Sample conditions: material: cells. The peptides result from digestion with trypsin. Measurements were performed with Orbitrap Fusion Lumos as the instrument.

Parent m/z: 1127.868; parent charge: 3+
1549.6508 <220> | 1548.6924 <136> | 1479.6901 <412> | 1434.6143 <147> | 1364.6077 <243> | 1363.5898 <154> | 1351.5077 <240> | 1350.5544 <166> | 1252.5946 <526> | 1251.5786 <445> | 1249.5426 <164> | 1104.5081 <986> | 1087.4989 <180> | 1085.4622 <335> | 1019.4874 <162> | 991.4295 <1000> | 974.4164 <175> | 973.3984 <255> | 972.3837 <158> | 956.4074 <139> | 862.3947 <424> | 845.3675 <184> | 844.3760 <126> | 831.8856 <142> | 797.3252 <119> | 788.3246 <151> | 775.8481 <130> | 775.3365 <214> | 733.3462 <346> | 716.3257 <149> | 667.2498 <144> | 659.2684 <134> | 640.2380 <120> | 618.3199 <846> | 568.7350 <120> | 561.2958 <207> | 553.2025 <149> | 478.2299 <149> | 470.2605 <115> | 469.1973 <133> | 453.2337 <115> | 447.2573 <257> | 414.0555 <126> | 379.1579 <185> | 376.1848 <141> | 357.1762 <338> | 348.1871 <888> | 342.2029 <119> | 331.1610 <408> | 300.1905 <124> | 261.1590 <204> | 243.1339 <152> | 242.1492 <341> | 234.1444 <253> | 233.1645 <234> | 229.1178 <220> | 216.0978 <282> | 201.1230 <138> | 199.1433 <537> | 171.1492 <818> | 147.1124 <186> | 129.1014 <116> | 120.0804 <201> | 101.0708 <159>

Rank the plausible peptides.
#1 VVTNYFSAHDNDANLQLDIFLEEDGNVNSK: very high, 99%

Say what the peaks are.
101.0708 → immonium Q
120.0804 → immonium F
129.1014 → y1-H2O
147.1124 → y1
171.1492 → a2
199.1433 → b2
201.1230 → int VT
216.0978 → int TN
229.1178 → int LD
233.1645 → int IF-CO
234.1444 → y2
242.1492 → int LQ
243.1339 → int LE
261.1590 → int IF
300.1905 → b3
331.1610 → y3-NH3
342.2029 → int LDI
348.1871 → y3
357.1762 → int QLD
376.1848 → int DIF
379.1579 → int TNY
447.2573 → y4
470.2605 → int LQLD
478.2299 → int VTNY
561.2958 → y5
618.3199 → y6
716.3257 → y7-NH3
733.3462 → y7
844.3760 → y8-H2O
845.3675 → y8-NH3
862.3947 → y8
974.4164 → y9-NH3
991.4295 → y9
1019.4874 → b9
1087.4989 → y10-NH3
1104.5081 → y10
1251.5786 → y11
1363.5898 → b12
1434.6143 → b13
1479.6901 → y13